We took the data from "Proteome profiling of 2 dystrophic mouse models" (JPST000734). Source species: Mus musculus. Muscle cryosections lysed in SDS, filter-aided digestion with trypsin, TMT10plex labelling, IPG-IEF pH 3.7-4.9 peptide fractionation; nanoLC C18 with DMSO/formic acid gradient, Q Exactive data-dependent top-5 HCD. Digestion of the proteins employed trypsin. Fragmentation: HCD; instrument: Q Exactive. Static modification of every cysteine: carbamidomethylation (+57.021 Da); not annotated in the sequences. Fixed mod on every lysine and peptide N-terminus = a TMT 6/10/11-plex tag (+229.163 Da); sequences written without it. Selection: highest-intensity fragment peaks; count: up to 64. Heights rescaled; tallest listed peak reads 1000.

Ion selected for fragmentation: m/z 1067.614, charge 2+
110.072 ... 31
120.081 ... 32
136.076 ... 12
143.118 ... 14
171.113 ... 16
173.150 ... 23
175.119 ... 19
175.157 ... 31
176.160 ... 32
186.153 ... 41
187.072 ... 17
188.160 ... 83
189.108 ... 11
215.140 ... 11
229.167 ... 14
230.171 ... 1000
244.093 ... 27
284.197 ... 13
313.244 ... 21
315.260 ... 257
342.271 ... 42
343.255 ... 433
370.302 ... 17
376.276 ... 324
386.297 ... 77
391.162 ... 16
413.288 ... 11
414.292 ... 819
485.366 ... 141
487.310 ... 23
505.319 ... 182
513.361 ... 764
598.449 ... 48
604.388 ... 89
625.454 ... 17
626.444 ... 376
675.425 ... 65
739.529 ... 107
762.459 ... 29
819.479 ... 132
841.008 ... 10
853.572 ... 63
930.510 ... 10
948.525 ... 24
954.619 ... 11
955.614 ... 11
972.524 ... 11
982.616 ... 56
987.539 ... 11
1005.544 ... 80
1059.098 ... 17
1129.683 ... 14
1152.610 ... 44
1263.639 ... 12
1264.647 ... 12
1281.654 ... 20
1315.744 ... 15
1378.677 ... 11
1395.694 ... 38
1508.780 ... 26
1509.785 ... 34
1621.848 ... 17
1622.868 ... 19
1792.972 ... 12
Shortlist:
1) IAVILNEFGEGSAVEK (prob. 99%)
Modifications: only the fixed ones | Formula: C91[13C]8H162N20[15N]2O29 | Share of listed intensity explained: 92% | Cleavages seen: 15 of 15 | Protein: Zinc-regulated GTPase metalloprotein activator 1 (Zng1, Q8VEH6) | Species: Mus musculus | Neutral mass: 2133.213 Da
Annotated peaks:
- 376.276: y1+
- 505.319: y2+
- 604.388: y3+
- 675.425: y4+
- 762.459: y5+
- 819.479: y6+
- 948.525: y7+
- 1005.544: y8+
- 1152.610: y9+
- 1281.654: y10+
- 1395.694: y11+
- 1508.780: y12+
- 343.255: b1+
- 414.292: b2+
- 513.361: b3+
- 626.444: b4+
- 739.529: b5+
- 853.572: b6+
- 982.616: b7+
- 1129.683: b8+
- 1315.744: b10+
- 487.310: y2-H2O+
- 930.510: y7-H2O+
- 987.539: y8-H2O+
- 1263.639: y10-H2O+
- 1378.677: y11-NH3+
- 315.260: a1+
- 386.297: a2+
- 485.366: a3+
- 598.449: a4+
- 954.619: a7+
- 1059.098: precursor-NH3++
- 143.118: internal-AV-CO
- 171.113: internal-AV
- 187.072: internal-GE
- 244.093: internal-NE
- 284.197: internal-AVI
- 391.162: internal-NEF
- 120.081: imm. F
- 230.171: intact tag
- 955.614: a7+ iso1
- 1264.647: y10-H2O+ iso1
- 1509.785: y12+ iso1